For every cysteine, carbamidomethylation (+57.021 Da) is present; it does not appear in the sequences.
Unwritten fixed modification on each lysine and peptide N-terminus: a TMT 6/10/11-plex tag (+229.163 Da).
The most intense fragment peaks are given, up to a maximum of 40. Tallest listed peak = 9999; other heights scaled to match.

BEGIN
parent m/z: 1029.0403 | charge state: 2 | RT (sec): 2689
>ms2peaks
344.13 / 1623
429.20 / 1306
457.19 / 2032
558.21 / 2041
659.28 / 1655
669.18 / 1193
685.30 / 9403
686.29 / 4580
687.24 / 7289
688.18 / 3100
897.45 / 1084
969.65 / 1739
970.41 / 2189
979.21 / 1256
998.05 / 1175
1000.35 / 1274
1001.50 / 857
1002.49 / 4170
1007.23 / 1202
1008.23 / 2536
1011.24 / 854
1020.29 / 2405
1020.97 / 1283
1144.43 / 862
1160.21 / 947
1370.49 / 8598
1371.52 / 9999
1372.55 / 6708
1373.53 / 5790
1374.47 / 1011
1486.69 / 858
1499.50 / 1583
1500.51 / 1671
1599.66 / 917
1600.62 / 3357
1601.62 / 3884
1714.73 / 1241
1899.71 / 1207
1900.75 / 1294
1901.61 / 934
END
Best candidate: NITEPLCSLDINWPR [99%]
Modified residues: only the fixed ones; Molecular formula: C88[13C]4H146N23[15N]O27S; Monoisotopic mass: 2056.0615 Da; Intensity explained: 54%; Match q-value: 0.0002; Protein match: Lethal(2) giant larvae protein homolog 1 (LLGL1, Q15334); Species: Homo sapiens; Measured neutral mass: 2056.066 Da
Identified fragments: b_1 (344.13), a_2 (429.20), b_2 (457.19), b_3 (558.21), a_4 (659.28), b_4-H2O (669.18), y_5 (685.30), y_5 M+1 (686.29), b_4 (687.24), b_4 M+1 (688.18), b_6 (897.45), y_8 (1000.35), y_8 M+1 (1001.50), b_8 (1144.43), y_11 (1370.49), y_12 (1499.50), y_12 M+1 (1500.51), b_12 (1599.66), y_13 (1600.62), y_13 M+1 (1601.62)

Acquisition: The origin of the sample is Homo sapiens. Experimental condition: material: cultured cells (cell lysate); medium: RPMI with 10% FBS. The protein sample was treated with trypsin for digestion. The peptide ions were fragmented by CID; the mass spectrometer was Orbitrap Fusion Lumos. Expect fragment mass errors of up to 0.5 m/z.